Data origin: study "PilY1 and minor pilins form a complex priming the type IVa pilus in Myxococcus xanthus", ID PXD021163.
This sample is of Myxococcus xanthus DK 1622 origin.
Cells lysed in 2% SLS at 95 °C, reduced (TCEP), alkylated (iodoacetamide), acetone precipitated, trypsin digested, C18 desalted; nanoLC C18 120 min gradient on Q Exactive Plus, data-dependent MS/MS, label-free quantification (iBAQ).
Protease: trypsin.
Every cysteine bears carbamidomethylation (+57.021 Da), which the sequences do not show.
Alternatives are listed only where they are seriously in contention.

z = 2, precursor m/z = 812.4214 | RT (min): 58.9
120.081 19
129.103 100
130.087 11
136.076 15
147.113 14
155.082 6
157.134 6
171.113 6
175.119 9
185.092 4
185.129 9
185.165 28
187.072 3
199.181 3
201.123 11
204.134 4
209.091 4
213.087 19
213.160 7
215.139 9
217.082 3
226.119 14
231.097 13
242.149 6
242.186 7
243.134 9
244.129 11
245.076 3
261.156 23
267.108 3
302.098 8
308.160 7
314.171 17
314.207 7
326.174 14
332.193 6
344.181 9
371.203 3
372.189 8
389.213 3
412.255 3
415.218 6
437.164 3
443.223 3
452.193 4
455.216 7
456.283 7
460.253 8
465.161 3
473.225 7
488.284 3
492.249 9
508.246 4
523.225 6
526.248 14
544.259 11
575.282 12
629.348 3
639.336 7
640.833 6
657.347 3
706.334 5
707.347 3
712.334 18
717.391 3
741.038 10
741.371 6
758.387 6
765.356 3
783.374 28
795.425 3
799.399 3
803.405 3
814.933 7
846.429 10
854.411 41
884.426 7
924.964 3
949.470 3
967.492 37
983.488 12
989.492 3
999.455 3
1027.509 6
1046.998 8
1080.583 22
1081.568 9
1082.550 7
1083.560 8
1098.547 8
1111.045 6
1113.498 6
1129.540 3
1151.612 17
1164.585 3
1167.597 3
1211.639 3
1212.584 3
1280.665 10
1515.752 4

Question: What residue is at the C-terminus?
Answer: Lysine, written K.

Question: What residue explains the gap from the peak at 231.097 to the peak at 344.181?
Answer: The residue matching the gap of 113.084 is leucine or isoleucine (L/I), residue mass 113.084.

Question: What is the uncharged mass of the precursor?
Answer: 1622.828 Da, which is the difference m/z − 1.00728 multiplied by 2.

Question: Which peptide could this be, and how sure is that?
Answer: ETLEALLAAHDQAGGK
Confidence: secure, 99%

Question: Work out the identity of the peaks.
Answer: 129.103 [y1-H2O] | 854.411 [y9] | 967.492 [y10] | 783.374 [y8] | 261.156 [y3] | 1080.583 [y11] | 213.087 [b2-H2O] | 712.334 [y7] | 314.171 [internal LEA] | 1151.612 [y12] | 326.174 [b3-H2O] | 526.248 [b5-H2O] | 147.113 [y1] | 231.097 [b2] | 575.282 [y6] | 244.129 [y3-NH3] | 130.087 [y1-NH3] | 544.259 [b5] | 1280.665 [y13] | 243.134 [internal LE] | 344.181 [b3] | 185.129 [internal AL] | 215.139 [internal TL] | 460.253 [y5] | 473.225 [b4] | 455.216 [b4-H2O] | 639.336 [b6-H2O] | 640.833 [y13(2+)] | 157.134 [internal AL-CO] | 332.193 [y4] | 415.218 [internal TLEA] | 204.134 [y2] | 803.405 [p-H2O(2+)] | 443.223 [y5-NH3] | 949.470 [y10-H2O] | 657.347 [b6] | 765.356 [y8-H2O] | 1164.585 [b11] | 629.348 [a6]
Likely also present: VLKDEGYIGEFVVHEQTVQNK (3+, m/z 811.42): 213.160 [b2] | 389.213 [y3] | 456.283 [b4] | 488.284 [y4] | 717.391 [y6] | 846.429 [y7] | 983.488 [y8]